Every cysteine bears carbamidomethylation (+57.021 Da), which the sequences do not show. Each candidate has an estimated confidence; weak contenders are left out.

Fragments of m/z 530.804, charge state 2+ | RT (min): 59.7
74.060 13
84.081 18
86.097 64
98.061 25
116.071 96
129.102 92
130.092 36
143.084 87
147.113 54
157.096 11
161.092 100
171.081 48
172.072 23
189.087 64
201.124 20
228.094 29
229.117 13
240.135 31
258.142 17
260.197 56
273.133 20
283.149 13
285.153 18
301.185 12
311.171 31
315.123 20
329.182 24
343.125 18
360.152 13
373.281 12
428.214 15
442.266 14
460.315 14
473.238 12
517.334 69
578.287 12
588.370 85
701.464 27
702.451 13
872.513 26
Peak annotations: [(74.060, "imm. T"), (84.081, "imm. K-NH3"), (86.097, "imm. L/I"), (129.102, "y1-H2O"), (147.113, "y1"), (161.092, "a2"), (172.072, "internal GN"), (189.087, "b2"), (201.124, "internal SI"), (228.094, "b3-H2O"), (240.135, "internal GSI-H2O"), (258.142, "internal GSI"), (260.197, "y2"), (285.153, "internal GNL"), (329.182, "internal LAGS"), (343.125, "b4-NH3"), (360.152, "b4"), (373.281, "y3"), (460.315, "y4"), (473.238, "b5"), (517.334, "y5"), (588.370, "y6"), (701.464, "y7"), (872.513, "y9")]
Proposed peptides:
- STGNLAGSILK (confidence 0.99)
Explained intensity: 66% | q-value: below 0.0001 | Source protein: N-acetylglucosamine-6-phosphate deacetylase (nagA, A0A0H2ZNU1) | Protein positions: 303-313 | Measured neutral mass: 1059.593 Da

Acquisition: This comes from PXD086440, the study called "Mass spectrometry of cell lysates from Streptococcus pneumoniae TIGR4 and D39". Organisms in this study: Streptococcus pneumoniae TIGR4 and Streptococcus pneumoniae D39. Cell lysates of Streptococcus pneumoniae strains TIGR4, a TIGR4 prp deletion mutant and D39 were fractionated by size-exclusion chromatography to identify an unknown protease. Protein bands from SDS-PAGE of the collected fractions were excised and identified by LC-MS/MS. Sample conditions: strain: TIGR4; genotype: wild type; material: cell lysate; extract: size-exclusion fractions 4-5, >10 kDa, SDS-PAGE band. Proteins were proteolysed with trypsin. Data were collected on Q Exactive HF.